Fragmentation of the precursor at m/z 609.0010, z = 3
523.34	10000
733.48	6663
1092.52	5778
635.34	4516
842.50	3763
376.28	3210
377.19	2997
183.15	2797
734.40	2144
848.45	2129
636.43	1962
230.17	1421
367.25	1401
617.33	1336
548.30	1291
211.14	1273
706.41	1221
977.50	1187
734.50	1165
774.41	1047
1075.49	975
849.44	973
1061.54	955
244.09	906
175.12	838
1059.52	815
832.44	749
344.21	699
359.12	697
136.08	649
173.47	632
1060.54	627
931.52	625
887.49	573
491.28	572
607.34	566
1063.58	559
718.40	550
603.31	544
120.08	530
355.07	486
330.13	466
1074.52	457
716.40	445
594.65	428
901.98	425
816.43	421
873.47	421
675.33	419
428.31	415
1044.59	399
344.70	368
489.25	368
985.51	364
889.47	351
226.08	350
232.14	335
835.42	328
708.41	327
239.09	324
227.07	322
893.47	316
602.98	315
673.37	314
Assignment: (+229.16)-NFGSVNEDPIFK(+229.16)
Chance of being right: 0.99
Modified residues: a TMT 6/10/11-plex tag on the N-terminus and a TMT 6/10/11-plex tag on K12
Formula: C78[13C]8H131N17[15N]2O24
Calculated monoisotopic mass: 1823.9823 Da
Share of listed intensity explained: 68%
Cleavages seen: 11 of 11
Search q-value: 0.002
From protein: Chlorophyll a-b binding protein, chloroplastic (LhcI-3, Q75VY8)
Protein's organism: Chlamydomonas reinhardtii
Measured neutral mass: 1823.981 Da
Order not shown by the fragments: none
Fragment matches: y_2 = 523.34 | y_4 = 733.48 | b_8 = 1092.52 | b_4 = 635.34 | y_1 = 376.28 | int. PI-CO = 183.15 | b_5 = 734.40 | b_6 = 848.45 | y_3 = 636.43 | whole tag = 230.17 | y_4++ = 367.25 | b_4-H2O = 617.33 | b_3 = 548.30 | int. PI = 211.14 | a_5 = 706.41 | b_7 = 977.50 | b_8-NH3 = 1075.49 | int. NE = 244.09 | b_1 = 344.21 | int. NED = 359.12 | b_2 = 491.28 | a_4 = 607.34 | Imm-F = 120.08 | b_8-H2O = 1074.52 | b_5-H2O = 716.40 | int. NE-H2O = 226.08

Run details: In terms of species, the sample is from Chlamydomonas reinhardtii. Sample details: material: extracellular vesicles from culture medium. The peptides come from proteins digested with trypsin. Fragmentation by HCD; spectra measured on Orbitrap Fusion.